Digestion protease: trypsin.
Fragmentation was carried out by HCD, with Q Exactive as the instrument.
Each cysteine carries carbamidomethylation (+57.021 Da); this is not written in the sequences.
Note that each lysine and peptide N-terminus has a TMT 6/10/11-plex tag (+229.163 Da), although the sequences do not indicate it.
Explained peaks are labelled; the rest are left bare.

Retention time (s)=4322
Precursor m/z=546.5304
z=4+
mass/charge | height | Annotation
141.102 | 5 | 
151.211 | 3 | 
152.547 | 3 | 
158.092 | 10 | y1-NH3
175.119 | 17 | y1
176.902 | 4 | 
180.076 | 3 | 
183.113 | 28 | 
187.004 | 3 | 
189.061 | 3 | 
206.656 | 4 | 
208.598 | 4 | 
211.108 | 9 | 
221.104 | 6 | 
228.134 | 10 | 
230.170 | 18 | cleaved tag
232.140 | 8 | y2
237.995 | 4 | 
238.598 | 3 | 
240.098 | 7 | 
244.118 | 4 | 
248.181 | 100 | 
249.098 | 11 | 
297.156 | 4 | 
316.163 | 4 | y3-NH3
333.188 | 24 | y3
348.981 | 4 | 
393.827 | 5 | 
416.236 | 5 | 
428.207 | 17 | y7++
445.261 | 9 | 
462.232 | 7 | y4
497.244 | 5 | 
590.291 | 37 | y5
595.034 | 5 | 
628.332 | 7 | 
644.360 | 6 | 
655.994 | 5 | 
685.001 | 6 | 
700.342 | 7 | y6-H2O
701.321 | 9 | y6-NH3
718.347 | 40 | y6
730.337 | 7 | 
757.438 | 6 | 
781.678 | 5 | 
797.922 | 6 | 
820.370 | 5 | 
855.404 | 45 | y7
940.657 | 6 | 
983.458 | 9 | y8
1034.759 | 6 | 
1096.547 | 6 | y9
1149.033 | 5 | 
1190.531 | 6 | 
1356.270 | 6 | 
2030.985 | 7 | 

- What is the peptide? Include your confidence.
  LNSEQSQALQHQQETGR (very strong, 99%)